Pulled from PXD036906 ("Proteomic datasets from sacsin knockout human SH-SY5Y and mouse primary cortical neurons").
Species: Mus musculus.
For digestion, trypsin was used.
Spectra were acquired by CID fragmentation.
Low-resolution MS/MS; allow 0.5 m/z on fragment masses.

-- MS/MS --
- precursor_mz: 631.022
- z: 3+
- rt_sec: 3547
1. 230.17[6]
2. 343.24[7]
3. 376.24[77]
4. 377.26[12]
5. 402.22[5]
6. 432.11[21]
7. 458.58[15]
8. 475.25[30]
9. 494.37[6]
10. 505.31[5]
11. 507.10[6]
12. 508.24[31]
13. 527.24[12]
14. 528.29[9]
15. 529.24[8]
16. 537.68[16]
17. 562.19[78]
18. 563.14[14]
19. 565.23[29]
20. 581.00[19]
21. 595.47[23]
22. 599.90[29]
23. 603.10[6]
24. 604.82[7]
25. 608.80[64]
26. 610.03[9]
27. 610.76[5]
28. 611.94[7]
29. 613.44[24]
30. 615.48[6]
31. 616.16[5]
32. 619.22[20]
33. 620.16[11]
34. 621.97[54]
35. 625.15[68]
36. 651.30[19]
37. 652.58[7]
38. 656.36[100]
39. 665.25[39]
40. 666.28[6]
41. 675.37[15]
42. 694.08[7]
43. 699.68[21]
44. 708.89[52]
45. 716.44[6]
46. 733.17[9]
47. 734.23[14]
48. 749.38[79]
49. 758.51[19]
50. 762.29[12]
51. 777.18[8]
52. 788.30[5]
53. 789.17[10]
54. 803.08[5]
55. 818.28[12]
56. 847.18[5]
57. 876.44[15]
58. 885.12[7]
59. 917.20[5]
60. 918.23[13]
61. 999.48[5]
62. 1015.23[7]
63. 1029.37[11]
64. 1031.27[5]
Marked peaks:
| m/z | ion |
|---|---|
| 376.24 | y1+ +K(tmt) |
| 475.25 | y2+ +V |
| 562.19 | y3+ +S |
| 675.37 | y4+ +L |
| 762.29 | y5+ +S |
| 876.44 | y6+ +N |
| 402.22 | b4++ |
| 458.58 | b5++ +L |
| 508.24 | b6++ +V |
| 565.23 | b7++ +N |
| 608.80 | b8++ +S |
| 665.25 | b9++ +L |
| 708.89 | b10++ +S |
| 758.51 | b11++ +V |
| 599.90 | b8-H2O++ |
| 625.15 | p-H2O+++ |
| 563.14 | y3+ isotope |
Top candidate: (tmt)-FHC(cam)ELVNSLSVK(tmt), 99%
Formula: C79[13C]8H141N19[15N]2O23S; Calculated monoisotopic mass: 1890.0439 Da; Intensity explained: 47%; Species: Mus musculus; Precursor neutral mass: 1890.044 Da; Order not fixed by the main ion series: F1-E4